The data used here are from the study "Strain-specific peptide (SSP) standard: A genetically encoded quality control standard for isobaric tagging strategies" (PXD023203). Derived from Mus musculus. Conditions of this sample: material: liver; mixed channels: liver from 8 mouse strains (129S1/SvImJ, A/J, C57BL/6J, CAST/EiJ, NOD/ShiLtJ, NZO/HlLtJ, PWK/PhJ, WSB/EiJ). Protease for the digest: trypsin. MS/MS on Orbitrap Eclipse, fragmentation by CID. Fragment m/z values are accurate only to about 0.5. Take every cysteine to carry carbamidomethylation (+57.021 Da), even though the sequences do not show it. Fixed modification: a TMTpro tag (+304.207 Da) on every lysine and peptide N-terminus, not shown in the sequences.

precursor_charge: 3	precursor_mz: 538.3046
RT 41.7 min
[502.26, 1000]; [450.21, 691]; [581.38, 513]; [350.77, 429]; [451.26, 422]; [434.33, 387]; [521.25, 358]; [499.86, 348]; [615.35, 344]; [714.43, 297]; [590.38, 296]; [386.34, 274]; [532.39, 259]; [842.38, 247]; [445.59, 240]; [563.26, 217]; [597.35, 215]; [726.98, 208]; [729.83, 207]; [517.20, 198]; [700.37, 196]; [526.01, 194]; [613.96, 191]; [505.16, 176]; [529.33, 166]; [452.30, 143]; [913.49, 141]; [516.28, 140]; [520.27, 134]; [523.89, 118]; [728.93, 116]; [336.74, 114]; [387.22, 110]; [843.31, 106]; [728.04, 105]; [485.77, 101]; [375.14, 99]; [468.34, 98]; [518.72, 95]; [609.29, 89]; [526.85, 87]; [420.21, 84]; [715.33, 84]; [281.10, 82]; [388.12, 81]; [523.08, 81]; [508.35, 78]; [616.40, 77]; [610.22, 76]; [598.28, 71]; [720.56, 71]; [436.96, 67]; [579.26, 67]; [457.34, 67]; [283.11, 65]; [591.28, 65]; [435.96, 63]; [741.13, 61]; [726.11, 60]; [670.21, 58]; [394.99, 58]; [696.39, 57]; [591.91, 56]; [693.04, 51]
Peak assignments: 387.22 [y3 +LVR] | 516.28 [y4 +E] | 615.35 [y5 +V] | 714.43 [y6 +V] | 913.49 [y8 +AQ] | 457.34 [y8++] | 526.01 [y9++ +H] | 590.38 [y10++ +E] | 434.33 [b1 +E] | 563.26 [b2 +E] | 700.37 [b3 +H] | 350.77 [b3++] | 386.34 [b4++ +A] | 450.21 [b5++ +Q] | 499.86 [b6++ +V] | 613.96 [b8++ +VE] | 696.39 [y6-H2O] | 532.39 [precursor-H2O+++] | 616.40 [y5 M+1] | 715.33 [y6 M+1]
Call: EEHAQVVELVR
How sure: 0.99
Calculated monoisotopic mass: 1611.8905 Da; Precursor error: +0.9 ppm; Matched intensity: 42%; Backbone bonds with an ion: 8 of 10; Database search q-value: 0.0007; Protein match: Na(+)/H(+) exchange regulatory cofactor NHE-RF3 (Pdzk1, Q9JIL4); Protein positions: 66-76; Taxon: Mus musculus